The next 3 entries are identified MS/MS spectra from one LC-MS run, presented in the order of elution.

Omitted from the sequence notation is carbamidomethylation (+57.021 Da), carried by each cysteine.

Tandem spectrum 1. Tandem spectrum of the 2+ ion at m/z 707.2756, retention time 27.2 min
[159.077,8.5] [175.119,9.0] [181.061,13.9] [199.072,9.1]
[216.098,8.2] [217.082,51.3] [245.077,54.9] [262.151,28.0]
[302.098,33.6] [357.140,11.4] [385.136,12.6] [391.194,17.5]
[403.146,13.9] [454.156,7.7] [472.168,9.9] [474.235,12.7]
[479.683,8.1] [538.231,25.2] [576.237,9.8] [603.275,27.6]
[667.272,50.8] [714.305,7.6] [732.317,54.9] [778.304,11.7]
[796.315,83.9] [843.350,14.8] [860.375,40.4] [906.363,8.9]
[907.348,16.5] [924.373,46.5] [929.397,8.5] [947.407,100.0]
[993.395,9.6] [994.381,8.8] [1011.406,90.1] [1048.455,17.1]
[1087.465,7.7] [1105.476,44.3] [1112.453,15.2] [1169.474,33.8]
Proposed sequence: DEGTSQEEM[Oxidation]ESR
Estimated confidence: confident
Not ruled out: nothing close
Protein's organism: Homo sapiens
Peak identities: [(175.119, "y1"), (262.151, "y2"), (391.194, "y3"), (538.231, "y4"), (667.272, "y5"), (796.315, "y6"), (924.373, "y7"), (1011.406, "y8"), (1112.453, "y9"), (1169.474, "y10"), (245.077, "b2"), (302.098, "b3"), (403.146, "b4"), (603.275, "y5-64"), (732.317, "y6-64"), (778.304, "y6-18"), (860.375, "y7-64"), (906.363, "y7-18"), (907.348, "y7-17"), (947.407, "y8-64"), (993.395, "y8-18"), (994.381, "y8-17"), (1048.455, "y9-64"), (1105.476, "y10-64"), (576.237, "y10-18^2"), (385.136, "b4-18"), (472.168, "b5-18"), (217.082, "a2"), (159.077, "internal-GT"), (216.098, "internal-SQ")]

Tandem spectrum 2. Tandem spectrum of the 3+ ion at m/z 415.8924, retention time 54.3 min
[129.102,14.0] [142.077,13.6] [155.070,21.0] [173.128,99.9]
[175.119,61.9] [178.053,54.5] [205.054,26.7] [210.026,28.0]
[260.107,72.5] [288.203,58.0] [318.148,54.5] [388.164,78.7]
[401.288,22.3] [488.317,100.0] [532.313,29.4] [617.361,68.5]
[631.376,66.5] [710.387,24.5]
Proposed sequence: MQQLQESLLR
Estimated confidence: confident
Not ruled out: nothing close
Protein's organism: Homo sapiens
Peak identities: [(175.119, "y1"), (288.203, "y2"), (401.288, "y3"), (488.317, "y4"), (617.361, "y5"), (260.107, "b2"), (388.164, "b3")]

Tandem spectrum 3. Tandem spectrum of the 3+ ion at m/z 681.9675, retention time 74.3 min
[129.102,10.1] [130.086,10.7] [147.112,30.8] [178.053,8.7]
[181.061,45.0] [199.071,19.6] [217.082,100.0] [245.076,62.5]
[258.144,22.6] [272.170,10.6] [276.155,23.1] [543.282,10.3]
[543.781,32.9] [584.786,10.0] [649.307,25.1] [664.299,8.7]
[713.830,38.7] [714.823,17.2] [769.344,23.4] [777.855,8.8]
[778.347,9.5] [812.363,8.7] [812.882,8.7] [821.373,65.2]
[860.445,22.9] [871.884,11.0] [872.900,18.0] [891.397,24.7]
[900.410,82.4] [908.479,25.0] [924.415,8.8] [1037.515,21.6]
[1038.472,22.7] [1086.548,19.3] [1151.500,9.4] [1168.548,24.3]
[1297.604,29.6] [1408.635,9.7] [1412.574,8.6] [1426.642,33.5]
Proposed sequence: DEGTSQEEMESRFELEK
Estimated confidence: confident
Not ruled out: nothing close
Protein's organism: Homo sapiens
Peak identities: [(147.112, "y1"), (276.155, "y2"), (908.479, "y7"), (1037.515, "y8"), (1168.548, "y9"), (584.786, "y9^2"), (1297.604, "y10"), (649.307, "y10^2"), (1426.642, "y11"), (713.830, "y11^2"), (777.855, "y12^2"), (821.373, "y13^2"), (871.884, "y14^2"), (900.410, "y15^2"), (245.076, "b2"), (129.102, "y1-18"), (130.086, "y1-17"), (258.144, "y2-18"), (1408.635, "y11-18"), (769.344, "y12-17^2"), (812.363, "y13-18^2"), (891.397, "y15-18^2"), (217.082, "a2")]

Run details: Sample organism: Homo sapiens. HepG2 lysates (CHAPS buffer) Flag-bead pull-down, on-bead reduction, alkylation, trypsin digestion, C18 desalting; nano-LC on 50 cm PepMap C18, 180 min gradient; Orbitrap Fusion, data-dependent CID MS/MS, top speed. Sample details: strain: HepG2; material: cell lysate; extract: anti-Flag pull-down; time: 24 h after adenovirus. The proteins were cleaved with trypsin. Instrument: Orbitrap Fusion; fragmentation: HCD.